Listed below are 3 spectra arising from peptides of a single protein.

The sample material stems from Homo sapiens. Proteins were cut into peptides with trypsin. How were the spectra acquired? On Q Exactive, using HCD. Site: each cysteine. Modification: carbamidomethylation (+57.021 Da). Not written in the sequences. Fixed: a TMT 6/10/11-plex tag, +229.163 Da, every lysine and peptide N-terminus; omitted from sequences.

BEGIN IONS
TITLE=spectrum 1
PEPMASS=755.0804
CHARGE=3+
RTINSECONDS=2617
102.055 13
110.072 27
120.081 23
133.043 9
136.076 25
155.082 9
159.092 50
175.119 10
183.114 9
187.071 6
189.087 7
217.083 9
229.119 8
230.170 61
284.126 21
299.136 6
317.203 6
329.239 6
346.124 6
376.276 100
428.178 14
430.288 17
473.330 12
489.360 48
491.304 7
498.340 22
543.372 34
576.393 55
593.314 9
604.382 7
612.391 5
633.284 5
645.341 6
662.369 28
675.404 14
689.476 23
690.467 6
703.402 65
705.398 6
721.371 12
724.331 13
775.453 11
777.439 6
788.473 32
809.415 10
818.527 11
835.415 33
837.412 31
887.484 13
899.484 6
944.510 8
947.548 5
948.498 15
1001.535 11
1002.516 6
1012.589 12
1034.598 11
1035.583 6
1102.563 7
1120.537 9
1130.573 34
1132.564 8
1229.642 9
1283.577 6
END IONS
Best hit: SLLCPSGGEVSEELSLK
Posterior probability: 0.99
Fragment ions: {"imm. E": 102.055, "imm. C(cam)": 133.043, "internal GE": 187.071, "internal SE-CO": 189.087, "internal SE": 217.083, "internal EV": 229.119, "tag ion": 230.170, "internal PSGG": 299.136, "b1": 317.203, "internal SEE": 346.124, "y1": 376.276, "internal PSGGE": 428.178, "b2": 430.288, "y2": 489.360, "b3": 543.372, "y3": 576.393, "a4": 675.404, "y4": 689.476, "b4": 703.402, "y5": 818.527, "b6": 887.484, "b7": 944.510, "b8": 1001.535, "y7": 1034.598, "b9": 1130.573, "b10": 1229.642}

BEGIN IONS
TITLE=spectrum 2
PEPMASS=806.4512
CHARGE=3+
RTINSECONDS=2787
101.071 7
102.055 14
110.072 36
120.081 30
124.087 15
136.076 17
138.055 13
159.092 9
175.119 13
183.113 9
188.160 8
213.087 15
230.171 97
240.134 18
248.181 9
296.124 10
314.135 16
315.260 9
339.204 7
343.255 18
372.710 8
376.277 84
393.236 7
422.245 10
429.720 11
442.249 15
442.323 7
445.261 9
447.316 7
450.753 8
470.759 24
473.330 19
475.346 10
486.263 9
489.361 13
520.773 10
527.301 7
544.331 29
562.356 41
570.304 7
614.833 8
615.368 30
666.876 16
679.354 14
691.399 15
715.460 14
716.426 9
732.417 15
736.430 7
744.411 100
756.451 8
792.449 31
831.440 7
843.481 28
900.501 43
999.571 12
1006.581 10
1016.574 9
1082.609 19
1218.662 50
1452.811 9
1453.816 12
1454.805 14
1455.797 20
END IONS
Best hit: SAGVAEVGVTVPDTITEWK
Posterior probability: 0.99
Fragment ions: {"imm. E": 102.055, "imm. W": 159.092, "internal PD": 213.087, "tag ion": 230.171, "internal PDT-H2O": 296.124, "internal PDT": 314.135, "y1": 376.277, "b3": 445.261, "b4": 544.331, "y2": 562.356, "b5": 615.368, "y3": 691.399, "b6": 744.411, "y4": 792.449, "b7": 843.481, "b8": 900.501, "b9": 999.571, "y6": 1006.581, "b10-H2O": 1082.609, "y8": 1218.662}

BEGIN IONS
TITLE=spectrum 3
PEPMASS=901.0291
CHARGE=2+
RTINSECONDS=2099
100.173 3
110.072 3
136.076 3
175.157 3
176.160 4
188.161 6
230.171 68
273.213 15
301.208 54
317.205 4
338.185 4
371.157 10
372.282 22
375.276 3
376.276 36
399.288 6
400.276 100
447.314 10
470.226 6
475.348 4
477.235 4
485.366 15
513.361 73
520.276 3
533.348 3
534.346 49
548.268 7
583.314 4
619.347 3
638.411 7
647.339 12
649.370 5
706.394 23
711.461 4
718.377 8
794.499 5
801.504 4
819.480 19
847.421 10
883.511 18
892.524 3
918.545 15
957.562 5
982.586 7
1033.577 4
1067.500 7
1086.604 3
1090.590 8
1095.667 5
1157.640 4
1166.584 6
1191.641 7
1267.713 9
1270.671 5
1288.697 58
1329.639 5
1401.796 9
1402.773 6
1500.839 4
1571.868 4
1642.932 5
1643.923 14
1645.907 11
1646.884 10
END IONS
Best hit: AVLPTGDVIGDSAK
Posterior probability: 0.99
Fragment ions: {"tag ion": 230.171, "a1": 273.213, "b1": 301.208, "internal PTGD": 371.157, "a2": 372.282, "y1": 376.276, "b2": 400.276, "y2": 447.314, "internal PTGDV": 470.226, "a3": 485.366, "b3": 513.361, "y3": 534.346, "internal PTGDVI": 583.314, "y4": 649.370, "y5": 706.394, "b5": 711.461, "y6": 819.480, "b7": 883.511, "precursor-NH3^2": 892.524, "y7": 918.545, "b8": 982.586, "y8": 1033.577, "y9": 1090.590, "b9": 1095.667, "y10": 1191.641, "b11": 1267.713, "y11": 1288.697, "y13": 1500.839}

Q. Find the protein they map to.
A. Alpha-2-macroglobulin (A2M, P01023).

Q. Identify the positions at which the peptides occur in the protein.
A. AVLPTGDVIGDSAK (544-557), SAGVAEVGVTVPDTITEWK (748-766), SLLCPSGGEVSEELSLK (918-934).

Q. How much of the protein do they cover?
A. 50 of 1474 residues covered (3%).